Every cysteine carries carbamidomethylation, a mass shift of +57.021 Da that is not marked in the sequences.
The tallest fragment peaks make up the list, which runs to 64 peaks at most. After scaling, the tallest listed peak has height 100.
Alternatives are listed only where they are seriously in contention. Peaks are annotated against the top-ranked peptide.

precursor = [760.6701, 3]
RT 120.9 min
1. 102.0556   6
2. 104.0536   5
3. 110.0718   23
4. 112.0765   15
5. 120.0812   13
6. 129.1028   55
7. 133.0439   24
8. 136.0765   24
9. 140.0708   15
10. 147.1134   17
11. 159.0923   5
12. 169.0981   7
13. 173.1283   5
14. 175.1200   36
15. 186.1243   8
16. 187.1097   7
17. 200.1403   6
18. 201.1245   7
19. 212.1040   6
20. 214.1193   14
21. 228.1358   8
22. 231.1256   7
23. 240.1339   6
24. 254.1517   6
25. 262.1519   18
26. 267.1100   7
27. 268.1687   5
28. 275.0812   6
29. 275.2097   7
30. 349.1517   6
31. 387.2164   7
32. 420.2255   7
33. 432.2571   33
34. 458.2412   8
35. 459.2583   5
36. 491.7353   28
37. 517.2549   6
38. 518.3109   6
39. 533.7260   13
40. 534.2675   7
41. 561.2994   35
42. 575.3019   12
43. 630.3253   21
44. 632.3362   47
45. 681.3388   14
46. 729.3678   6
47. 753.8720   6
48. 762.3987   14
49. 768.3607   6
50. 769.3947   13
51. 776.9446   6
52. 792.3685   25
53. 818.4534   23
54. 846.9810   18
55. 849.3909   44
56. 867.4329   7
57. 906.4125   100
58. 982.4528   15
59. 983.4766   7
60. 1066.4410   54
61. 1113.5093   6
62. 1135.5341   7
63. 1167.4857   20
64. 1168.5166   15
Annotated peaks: y1 +R at 175.1200, y2 +S at 262.1519, y4 +AV at 432.2571, y5 +E at 561.2994, y6 +A at 632.3362, y7 +C at 792.3685, y8 +G at 849.3909, y9 +G at 906.4125, y10 +C at 1066.4410, y10++ at 533.7260, y11 +T at 1167.4857, b1 +[Acetyl]-P at 140.0708, b2 +K at 268.1687, b4 +HE at 534.2675, b5 +F at 681.3388, b6 +S at 768.3607, b7 +V at 867.4329, b8 +D at 982.4528, b8++ at 491.7353, b9 +M at 1113.5093, b3-H2O at 387.2164, a1 at 112.0765, int SV-H2O at 169.0981, int SV at 187.1097, int HE at 267.1100, int CGG at 275.0812, immonium E at 102.0556, immonium M at 104.0536, immonium H at 110.0718, immonium F at 120.0812, immonium C(cam) at 133.0439
Leading candidate: [Acetyl]-PKHEFSVDMTCGGCAEAVSR (95%)
Modifications: acetylation on the N-terminus
Elemental formula: C93H146N28O33S3
Precursor mass error: +5.1 ppm
Bonds covered: 17 of 19
Protein: Copper transport protein ATOX1 (ATOX1, O00244)
Location: 2-21
Measured neutral mass: 2278.988 Da
Stretches of unproven order: H3-E4, A17-V18

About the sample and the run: The biological source of the sample is Homo sapiens. Sample details: material: cell line; strain: OVCA433. Proteins were subjected to digestion with trypsin. Fragmentation was carried out by HCD.